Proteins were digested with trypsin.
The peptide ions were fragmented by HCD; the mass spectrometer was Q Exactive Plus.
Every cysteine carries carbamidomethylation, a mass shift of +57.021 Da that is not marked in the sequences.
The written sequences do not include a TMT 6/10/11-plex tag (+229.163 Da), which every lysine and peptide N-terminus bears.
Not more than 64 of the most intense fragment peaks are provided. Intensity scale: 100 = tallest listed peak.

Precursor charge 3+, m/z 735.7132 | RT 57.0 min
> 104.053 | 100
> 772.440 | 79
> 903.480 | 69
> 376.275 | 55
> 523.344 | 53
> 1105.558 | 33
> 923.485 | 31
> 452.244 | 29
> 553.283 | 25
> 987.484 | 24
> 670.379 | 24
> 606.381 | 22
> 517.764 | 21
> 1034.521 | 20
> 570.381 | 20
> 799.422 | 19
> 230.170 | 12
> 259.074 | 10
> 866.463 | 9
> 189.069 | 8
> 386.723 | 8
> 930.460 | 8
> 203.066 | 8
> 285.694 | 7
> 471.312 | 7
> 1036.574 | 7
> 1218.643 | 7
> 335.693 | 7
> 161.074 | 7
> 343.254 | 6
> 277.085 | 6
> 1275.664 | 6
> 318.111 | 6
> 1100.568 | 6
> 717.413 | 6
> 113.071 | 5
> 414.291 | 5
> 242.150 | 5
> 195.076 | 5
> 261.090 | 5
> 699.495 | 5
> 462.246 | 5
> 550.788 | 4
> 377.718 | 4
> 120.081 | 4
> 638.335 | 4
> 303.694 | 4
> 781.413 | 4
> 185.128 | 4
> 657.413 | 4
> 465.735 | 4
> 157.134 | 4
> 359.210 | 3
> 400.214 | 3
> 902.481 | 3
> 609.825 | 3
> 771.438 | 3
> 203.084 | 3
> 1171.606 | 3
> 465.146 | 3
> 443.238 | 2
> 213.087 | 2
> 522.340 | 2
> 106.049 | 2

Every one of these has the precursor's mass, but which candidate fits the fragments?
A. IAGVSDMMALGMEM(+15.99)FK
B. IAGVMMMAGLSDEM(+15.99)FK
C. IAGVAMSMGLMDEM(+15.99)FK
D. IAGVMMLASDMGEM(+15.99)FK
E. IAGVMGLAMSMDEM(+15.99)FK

Best fit: A

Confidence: 0.99
Fragment matches: immonium M = 104.05; immonium F = 120.08; int(AL-CO) = 157.13; int(GM-CO) = 161.07; int(AL) = 185.13; int(GM) = 189.07; int(SD) = 203.07; int(MA) = 203.08; tag ion = 230.17; int(ALG) = 242.15; int(EM(+15.99)-H2O) = 259.07; int(ME) = 261.09; int(EM(+15.99)) = 277.09; y_3-CH4SO^2 = 303.69; int(GME) = 318.11; y_3^2 = 335.69; b_1 = 343.25; y_1 = 376.28; y_4^2 = 400.21; b_2 = 414.29; int(SDMM) = 465.15; y_5^2 = 465.74; b_3 = 471.31; y_2 = 523.34; y_7^2 = 550.79; b_4 = 570.38; y_3-CH4SO = 606.38; b_5 = 657.41; y_3 = 670.38; b_6 = 772.44; y_4-H2O = 781.41; y_4 = 799.42; y_5-CH4SO = 866.46; b_7 = 903.48; y_6-CH4SO = 923.49; y_5 = 930.46; y_6 = 987.48; b_8 = 1034.52; y_7-CH4SO = 1036.57; y_7 = 1100.57; b_9 = 1105.56; y_8 = 1171.61; b_10 = 1218.64; b_11 = 1275.66